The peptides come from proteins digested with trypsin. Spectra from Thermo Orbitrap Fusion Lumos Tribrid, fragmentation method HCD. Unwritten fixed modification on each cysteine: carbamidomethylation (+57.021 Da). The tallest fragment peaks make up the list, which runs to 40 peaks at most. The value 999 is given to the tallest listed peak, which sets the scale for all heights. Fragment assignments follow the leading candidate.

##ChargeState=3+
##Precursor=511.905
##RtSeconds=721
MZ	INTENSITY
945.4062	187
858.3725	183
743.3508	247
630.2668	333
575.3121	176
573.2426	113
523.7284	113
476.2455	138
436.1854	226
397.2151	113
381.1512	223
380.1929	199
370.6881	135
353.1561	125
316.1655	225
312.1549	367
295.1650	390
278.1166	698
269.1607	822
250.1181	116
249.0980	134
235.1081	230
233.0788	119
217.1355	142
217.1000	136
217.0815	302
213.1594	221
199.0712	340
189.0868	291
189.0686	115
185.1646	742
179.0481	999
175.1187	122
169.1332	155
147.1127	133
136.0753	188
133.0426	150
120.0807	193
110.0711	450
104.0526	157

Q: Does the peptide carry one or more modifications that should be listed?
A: Negative.

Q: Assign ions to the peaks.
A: y1 147.1127, y3 436.1854, y4 573.2426, y5 630.2668, y6 743.3508, y7 858.3725, y8 945.4062, y9(2+) 523.7284, b2 213.1594, y4-H2O(2+) 278.1166, a2 185.1646, imm(M) 104.0526, imm(H) 110.0711, imm(C(cam)) 133.0426

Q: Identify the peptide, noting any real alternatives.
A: VLMGSTSDLGHCEK (0.99)

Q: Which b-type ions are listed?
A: b2.

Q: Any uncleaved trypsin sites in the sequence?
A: Zero missed sites.

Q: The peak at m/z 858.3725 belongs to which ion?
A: The peak at m/z 858.3725 is y7: the last 7 residues (DLGHCEK), charge 1+.

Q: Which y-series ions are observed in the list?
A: y1, y3, y4, y5, y6, y7, y8 and y9.